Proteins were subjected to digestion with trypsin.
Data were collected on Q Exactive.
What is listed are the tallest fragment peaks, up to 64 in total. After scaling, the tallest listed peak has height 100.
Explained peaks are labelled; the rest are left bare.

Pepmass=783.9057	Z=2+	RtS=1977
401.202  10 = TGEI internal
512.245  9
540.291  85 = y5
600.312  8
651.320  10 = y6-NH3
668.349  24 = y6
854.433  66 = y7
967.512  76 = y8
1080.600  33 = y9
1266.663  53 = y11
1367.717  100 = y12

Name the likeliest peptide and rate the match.
AQTGEILWQPGPNR
Confidence in the match: very high
Other contenders: n/a

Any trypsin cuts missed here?
Missed sites: 0.

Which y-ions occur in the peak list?
y5, y6, y7, y8, y9, y11 and y12.